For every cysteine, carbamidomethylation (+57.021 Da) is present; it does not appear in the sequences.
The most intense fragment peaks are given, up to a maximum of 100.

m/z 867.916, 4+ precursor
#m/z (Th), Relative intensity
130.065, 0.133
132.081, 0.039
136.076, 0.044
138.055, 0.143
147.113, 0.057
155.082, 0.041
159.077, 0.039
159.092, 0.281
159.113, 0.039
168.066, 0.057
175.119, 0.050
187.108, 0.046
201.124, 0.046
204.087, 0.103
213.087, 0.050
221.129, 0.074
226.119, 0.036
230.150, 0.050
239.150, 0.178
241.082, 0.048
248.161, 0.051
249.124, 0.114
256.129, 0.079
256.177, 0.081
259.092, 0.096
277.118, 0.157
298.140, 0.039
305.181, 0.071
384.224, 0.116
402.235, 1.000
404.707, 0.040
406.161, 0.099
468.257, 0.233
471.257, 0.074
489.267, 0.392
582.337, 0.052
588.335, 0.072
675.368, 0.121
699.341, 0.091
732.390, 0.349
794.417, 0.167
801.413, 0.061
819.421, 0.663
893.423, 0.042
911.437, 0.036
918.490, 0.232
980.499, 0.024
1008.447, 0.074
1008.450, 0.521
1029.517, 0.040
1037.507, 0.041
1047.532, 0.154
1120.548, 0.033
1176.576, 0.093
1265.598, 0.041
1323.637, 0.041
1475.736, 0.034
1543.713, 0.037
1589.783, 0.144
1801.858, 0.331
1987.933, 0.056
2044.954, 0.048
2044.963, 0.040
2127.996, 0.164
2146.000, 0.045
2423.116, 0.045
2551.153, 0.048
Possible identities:
1) VRPDSSGHGN(+0.98)TRPINPDWGTFEEVSGSVSPGTK, 80%
2) VRPDSSGHGNTR(+0.98)PINPDWGTFEEVSGSVSPGTK, 15%
Observed mass: 3467.635 Da
Assigned peaks (top candidate): 402.235 is y4, 819.421 is y9, 1008.450 is b10, 489.267 is y5, 732.390 is y8, 1801.858 is b17, 159.092 is imm W, 468.257 is b4, 918.490 is y10, 239.150 is b2-NH3, 2127.996 is b20-H2O, 277.118 is FE internal, 1047.532 is y11, 1589.783 is b15, 675.368 is y7, 384.224 is y4-H2O, 249.124 is TF internal, 406.161 is FEE internal, 259.092 is EE internal, 1176.576 is y12, 699.341 is b7, 256.177 is b2, 256.129 is PGT internal, 221.129 is TF-CO internal, 471.257 is y5-H2O, 588.335 is y6, 305.181 is y3, 801.413 is y9-H2O, 147.113 is y1, 1987.933 is b18, 248.161 is y2, 213.087 is PD internal, 230.150 is y2-H2O, 2044.954 is b19, 241.082 is EE-H2O internal, 2551.153 is b23, 187.108 is VS internal, 2146.000 is b20, 893.423 is b9, 1265.598 is b12, 155.082 is PG internal, 1323.637 is y13, 1029.517 is y11-H2O, 159.113 is VS-CO internal, 159.077 is GT internal, 226.119 is b4-NH3++, 1475.736 is b14

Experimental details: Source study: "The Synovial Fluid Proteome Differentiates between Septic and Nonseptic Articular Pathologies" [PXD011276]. Species sampled: Equus caballus. Experimental condition: material: synovial fluid; health: osteoarthritis; extract: ProteoMiner low-abundance protein enrichment, on-bead tryptic digest. Protease for the digest: trypsin. Mass spectrometer: Q Exactive.